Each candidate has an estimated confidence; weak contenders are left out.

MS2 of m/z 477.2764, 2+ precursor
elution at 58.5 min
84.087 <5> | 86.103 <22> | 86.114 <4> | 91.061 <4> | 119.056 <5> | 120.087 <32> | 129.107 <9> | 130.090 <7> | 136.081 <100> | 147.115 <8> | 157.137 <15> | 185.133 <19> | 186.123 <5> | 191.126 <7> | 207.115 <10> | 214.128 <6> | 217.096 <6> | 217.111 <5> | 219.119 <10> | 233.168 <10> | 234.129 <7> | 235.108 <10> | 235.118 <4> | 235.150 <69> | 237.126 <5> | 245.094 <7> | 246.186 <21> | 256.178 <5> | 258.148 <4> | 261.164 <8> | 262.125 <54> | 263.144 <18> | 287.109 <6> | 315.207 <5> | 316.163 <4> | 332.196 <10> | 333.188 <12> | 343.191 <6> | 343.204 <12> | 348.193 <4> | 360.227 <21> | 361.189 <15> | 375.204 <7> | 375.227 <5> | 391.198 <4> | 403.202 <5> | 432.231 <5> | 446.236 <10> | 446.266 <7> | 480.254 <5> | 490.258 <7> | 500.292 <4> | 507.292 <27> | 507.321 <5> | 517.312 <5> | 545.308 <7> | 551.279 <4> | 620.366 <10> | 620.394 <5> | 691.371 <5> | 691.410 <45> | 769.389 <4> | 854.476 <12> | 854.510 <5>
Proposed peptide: VYAIFNVK [very strong]
Mods: none
Molecular formula: C47H72N10O11
Calculated monoisotopic mass: 952.5382 Da
Precursor error: +0.0 ppm
Bond coverage: 7 of 7
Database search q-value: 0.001
Measured neutral mass: 952.538 Da
Annotation:
84.087 <5> <unassigned> | 86.103 <22> <unassigned> | 86.114 <4> <unassigned> | 91.061 <4> <unassigned> | 119.056 <5> <unassigned> | 120.087 <32> <unassigned> | 129.107 <9> <unassigned> | 130.090 <7> <y1-NH3> | 136.081 <100> <unassigned> | 147.115 <8> <y1> | 157.137 <15> <unassigned> | 185.133 <19> <unassigned> | 186.123 <5> <unassigned> | 191.126 <7> <unassigned> | 207.115 <10> <unassigned> | 214.128 <6> <unassigned> | 217.096 <6> <unassigned> | 217.111 <5> <unassigned> | 219.119 <10> <unassigned> | 233.168 <10> <unassigned> | 234.129 <7> <unassigned> | 235.108 <10> <unassigned> | 235.118 <4> <unassigned> | 235.150 <69> <a2> | 237.126 <5> <unassigned> | 245.094 <7> <unassigned> | 246.186 <21> <y2> | 256.178 <5> <unassigned> | 258.148 <4> <unassigned> | 261.164 <8> <unassigned> | 262.125 <54> <unassigned> | 263.144 <18> <b2> | 287.109 <6> <unassigned> | 315.207 <5> <unassigned> | 316.163 <4> <b3-H2O> | 332.196 <10> <internal AIF> | 333.188 <12> <unassigned> | 343.191 <6> <y3-NH3> | 343.204 <12> <unassigned> | 348.193 <4> <internal YAI> | 360.227 <21> <y3> | 361.189 <15> <internal FNV> | 375.204 <7> <internal IFN> | 375.227 <5> <unassigned> | 391.198 <4> <unassigned> | 403.202 <5> <unassigned> | 432.231 <5> <unassigned> | 446.236 <10> <internal AIFN> | 446.266 <7> <unassigned> | 480.254 <5> <unassigned> | 490.258 <7> <y4-NH3> | 500.292 <4> <unassigned> | 507.292 <27> <y4> | 507.321 <5> <unassigned> | 517.312 <5> <unassigned> | 545.308 <7> <unassigned> | 551.279 <4> <unassigned> | 620.366 <10> <y5> | 620.394 <5> <unassigned> | 691.371 <5> <b6-NH3> | 691.410 <45> <y6> | 769.389 <4> <unassigned> | 854.476 <12> <y7> | 854.510 <5> <unassigned>

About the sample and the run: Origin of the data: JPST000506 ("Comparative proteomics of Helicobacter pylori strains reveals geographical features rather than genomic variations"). Sample details: organism: Helicobacter pylori. Protease: trypsin.